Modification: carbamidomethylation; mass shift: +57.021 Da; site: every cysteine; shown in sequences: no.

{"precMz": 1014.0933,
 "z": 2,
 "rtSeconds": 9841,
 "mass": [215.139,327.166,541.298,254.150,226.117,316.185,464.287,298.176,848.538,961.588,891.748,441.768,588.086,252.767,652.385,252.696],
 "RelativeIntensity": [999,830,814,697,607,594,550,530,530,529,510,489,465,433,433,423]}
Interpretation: GTLLPAVLTLPVPDVPQTPV 60%
Precursor neutral mass: 2026.172 Da
Fragment assignments:
ion	m/z
y2	215.139
y3	316.185
y5	541.298
y3-H2O	298.176
b3-H2O	254.150
b5-H2O	464.287
b9-H2O	848.538
PQ internal	226.117
PQT internal	327.166

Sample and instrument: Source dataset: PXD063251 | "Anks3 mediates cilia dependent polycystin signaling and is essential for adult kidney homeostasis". The biological source of the sample is Mus musculus. Conditions of this sample: strain: Pkd1 flox/flox; Pax8rtTA; TetOCre; material: primary kidney cell culture; extract: anti-Anks3 immunoprecipitate, 75 kDa gel band. enzyme=trypsin. Source instrument: Q Exactive Plus.